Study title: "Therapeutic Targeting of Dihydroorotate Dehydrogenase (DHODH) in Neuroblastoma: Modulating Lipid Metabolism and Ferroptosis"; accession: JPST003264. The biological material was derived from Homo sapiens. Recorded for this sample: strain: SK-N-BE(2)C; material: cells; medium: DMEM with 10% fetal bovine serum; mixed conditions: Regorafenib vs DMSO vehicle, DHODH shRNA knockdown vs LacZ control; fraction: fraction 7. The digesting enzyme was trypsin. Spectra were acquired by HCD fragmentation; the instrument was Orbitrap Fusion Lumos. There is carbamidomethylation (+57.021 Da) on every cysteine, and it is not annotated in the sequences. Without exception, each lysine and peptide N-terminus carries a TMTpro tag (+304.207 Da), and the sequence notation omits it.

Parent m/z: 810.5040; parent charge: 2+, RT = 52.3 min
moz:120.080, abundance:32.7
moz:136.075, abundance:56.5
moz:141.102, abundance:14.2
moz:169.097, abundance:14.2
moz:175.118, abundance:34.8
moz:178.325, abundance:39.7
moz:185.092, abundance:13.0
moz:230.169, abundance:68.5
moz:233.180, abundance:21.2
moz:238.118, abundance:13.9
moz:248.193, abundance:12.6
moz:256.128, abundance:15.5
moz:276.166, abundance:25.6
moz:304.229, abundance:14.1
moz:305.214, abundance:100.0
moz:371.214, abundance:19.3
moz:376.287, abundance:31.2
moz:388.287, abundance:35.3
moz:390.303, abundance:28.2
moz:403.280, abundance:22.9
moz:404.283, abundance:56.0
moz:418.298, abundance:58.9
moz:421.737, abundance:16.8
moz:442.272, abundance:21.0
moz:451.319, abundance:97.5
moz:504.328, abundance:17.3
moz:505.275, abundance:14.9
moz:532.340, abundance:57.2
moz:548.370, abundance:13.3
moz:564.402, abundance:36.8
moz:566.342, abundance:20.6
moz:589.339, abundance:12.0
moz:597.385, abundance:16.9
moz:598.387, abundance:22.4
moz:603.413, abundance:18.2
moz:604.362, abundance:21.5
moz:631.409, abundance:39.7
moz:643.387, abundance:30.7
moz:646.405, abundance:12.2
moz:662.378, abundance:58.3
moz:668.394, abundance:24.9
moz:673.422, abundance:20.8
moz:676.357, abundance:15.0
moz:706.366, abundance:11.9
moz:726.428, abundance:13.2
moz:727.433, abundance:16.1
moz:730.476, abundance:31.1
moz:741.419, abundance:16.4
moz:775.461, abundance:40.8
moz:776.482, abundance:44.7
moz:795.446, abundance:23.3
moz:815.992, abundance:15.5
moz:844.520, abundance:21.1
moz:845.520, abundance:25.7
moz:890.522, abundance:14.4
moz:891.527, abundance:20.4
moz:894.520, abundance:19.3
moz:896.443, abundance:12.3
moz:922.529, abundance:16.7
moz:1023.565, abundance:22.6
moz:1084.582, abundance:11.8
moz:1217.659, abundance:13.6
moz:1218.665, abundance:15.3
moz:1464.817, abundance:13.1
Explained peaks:
305.214,intact tag
451.319,y1
418.298,b1
532.340,b2
776.482,y4
631.409,b3
564.402,y2
730.476,b4
390.303,a1
844.520,b5
603.413,a3
890.522,y5
Call: INVVNPDLK - 99%
Molecular formula: C61[13C]14H128N14[15N]4O20; Theoretical neutral mass: 1618.9903 Da; Mass error: +1.9 ppm; Intensity explained: 32%; Bonds covered: 7 of 8; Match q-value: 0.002; From protein: HSPB1-associated protein 1 (HSPBAP1, Q96EW2); Species: Homo sapiens; Observed mass: 1618.993 Da